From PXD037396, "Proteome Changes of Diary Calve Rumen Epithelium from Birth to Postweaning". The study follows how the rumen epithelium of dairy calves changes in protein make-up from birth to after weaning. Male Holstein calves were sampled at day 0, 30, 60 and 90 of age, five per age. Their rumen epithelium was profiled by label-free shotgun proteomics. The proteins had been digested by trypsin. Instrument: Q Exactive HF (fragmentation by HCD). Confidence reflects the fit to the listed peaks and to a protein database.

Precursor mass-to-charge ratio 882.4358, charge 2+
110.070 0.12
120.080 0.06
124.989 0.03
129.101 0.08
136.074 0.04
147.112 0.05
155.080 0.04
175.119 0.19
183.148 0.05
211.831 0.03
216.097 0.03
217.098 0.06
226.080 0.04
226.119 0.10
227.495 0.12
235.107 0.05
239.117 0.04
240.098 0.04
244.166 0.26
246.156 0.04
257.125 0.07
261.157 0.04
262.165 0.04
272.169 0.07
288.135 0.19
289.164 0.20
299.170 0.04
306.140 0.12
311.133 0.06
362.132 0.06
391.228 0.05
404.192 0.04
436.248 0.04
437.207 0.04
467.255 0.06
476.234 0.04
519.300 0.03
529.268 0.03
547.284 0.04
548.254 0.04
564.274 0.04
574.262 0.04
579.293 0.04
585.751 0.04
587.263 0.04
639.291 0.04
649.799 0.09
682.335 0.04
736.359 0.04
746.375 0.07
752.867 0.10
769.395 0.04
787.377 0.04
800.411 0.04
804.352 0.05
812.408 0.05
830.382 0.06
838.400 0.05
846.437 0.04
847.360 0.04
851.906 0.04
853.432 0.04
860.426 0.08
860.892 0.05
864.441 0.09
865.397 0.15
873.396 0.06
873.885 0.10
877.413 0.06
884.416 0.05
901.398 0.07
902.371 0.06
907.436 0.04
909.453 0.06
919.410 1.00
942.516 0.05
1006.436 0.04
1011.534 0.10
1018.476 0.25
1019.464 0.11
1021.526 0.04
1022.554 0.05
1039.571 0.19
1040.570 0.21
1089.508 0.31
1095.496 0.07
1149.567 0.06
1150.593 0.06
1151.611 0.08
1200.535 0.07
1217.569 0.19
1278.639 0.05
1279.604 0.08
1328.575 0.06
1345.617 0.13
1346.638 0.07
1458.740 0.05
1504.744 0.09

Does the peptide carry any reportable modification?
The answer is no.

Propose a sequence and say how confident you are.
{"FSALQQAVPTESTDNR": 0.99}

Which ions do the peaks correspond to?
immonium F = 120.080, y1 = 175.119, b2-H2O = 217.098, b2 = 235.107, int. QQ = 257.125, b3-H2O = 288.135, y2 = 289.164, int. QAV = 299.170, b3 = 306.140, y3 = 404.192, b5-H2O = 529.268, b5 = 547.284, y5-H2O = 574.262, b7 = 746.375, y7-H2O = 804.352, y8-H2O = 901.398, y8-NH3 = 902.371, y8 = 919.410, b9 = 942.516, y9 = 1018.476, y10 = 1089.508, y11-NH3 = 1200.535, y11 = 1217.569, y12 = 1345.617, y13 = 1458.740

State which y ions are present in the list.
y1, y2, y3, y8, y9, y10, y11, y12 and y13.